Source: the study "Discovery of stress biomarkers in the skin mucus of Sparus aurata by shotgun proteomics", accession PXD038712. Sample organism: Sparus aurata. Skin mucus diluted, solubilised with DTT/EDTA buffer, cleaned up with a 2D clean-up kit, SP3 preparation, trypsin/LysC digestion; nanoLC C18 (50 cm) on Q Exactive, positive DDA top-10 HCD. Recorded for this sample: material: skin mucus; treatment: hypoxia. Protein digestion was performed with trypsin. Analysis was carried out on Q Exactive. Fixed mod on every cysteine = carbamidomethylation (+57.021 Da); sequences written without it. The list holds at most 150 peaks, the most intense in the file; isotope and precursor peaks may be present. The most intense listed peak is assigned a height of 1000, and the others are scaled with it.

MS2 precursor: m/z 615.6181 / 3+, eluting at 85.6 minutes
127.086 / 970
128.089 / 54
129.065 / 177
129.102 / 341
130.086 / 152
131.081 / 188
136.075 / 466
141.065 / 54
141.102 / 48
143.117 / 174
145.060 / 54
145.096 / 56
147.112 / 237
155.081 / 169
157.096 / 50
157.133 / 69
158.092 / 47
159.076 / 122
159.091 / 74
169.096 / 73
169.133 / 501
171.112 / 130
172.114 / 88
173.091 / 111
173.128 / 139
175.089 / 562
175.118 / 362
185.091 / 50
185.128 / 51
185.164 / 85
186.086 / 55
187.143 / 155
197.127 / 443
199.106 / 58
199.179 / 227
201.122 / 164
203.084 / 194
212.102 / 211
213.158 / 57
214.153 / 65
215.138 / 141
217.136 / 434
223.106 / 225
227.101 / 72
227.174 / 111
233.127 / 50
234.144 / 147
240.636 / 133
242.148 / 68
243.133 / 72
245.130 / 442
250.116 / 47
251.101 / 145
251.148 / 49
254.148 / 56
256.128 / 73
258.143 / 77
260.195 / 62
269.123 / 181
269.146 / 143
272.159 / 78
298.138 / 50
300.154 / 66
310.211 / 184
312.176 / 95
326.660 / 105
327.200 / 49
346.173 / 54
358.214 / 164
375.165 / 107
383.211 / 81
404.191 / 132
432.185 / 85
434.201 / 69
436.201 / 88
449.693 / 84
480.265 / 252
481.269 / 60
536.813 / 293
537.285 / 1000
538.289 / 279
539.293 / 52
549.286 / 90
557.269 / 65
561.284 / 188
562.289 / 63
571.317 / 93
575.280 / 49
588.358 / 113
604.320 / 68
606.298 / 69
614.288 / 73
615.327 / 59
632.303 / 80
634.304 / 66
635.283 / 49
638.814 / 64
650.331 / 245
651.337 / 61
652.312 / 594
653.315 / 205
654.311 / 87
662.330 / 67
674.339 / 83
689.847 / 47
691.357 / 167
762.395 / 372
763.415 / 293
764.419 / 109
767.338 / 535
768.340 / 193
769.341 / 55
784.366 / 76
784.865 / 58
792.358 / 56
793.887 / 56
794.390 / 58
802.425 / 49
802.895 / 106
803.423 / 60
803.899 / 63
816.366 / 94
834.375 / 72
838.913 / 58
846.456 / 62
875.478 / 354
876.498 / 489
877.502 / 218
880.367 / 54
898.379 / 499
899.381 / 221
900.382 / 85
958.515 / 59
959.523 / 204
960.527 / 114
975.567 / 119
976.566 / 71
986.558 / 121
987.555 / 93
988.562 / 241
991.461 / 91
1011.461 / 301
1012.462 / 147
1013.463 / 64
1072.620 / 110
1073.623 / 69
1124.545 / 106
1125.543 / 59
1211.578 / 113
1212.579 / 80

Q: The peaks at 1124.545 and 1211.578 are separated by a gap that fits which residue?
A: The gap is 87.033, which matches serine (S), residue mass 87.032.

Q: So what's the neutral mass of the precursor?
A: Neutral mass: 1843.832 Da; formula: (m/z − 1.00728) × 3.

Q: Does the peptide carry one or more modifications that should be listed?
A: Yes. Reportable: deamidation on N12.

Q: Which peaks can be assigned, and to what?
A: y(1) (175.118) | y(2) (312.176) | y(3) (383.211) | y(4) (480.265) | y(4)^2 (240.636) | y(5) (537.285) | y(5)^2 (269.146) | y(6) (652.312) | y(6)^2 (326.660) | y(7) (767.338) | y(8) (898.379) | y(8)^2 (449.693) | y(9) (1011.461) | y(10) (1124.545) | y(11) (1211.578) | b(2) (203.084) | b(8) (834.375) | y(1)-NH3 (158.092) | y(6)-NH3 (635.283) | y(7)-H2O^2 (375.165) | y(8)-H2O (880.367) | y(14)-H2O^2 (784.366) | b(8)-H2O (816.366) | a(2) (175.089) | internal GPN (269.123) | internal IIM (358.214) | internal GPNY (432.185) | internal PNYSI (575.280) | Y immonium (136.075) | y(4) M+1 (481.269) | y(5) M+1 (538.289) | y(5) M+2 (539.293) | y(6) M+1 (653.315) | y(7) M+1 (768.340) | y(7) M+2 (769.341) | y(14)-H2O^2 M+1 (784.865) | y(8) M+1 (899.381) | y(8) M+2 (900.382) | y(9) M+1 (1012.462) | y(9) M+2 (1013.463) | y(10) M+1 (1125.543) | y(11) M+1 (1212.579)

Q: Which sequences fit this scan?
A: AMGPNYSIIMDN(+0.98)GPAHR
Confidence: confident, 99%

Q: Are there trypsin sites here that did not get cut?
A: There are none.

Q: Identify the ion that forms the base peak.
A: m/z 537.285 represents y(5), namely the last 5 residues (GPAHR), charge 1+.

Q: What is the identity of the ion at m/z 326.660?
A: Ion: y(6)^2. m/z: 326.660. Corresponds to the last 6 residues (NGPAHR), charge 2+.

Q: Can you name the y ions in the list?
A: y1, y2, y3, y4, y5, y6, y7, y8, y9, y10 and y11.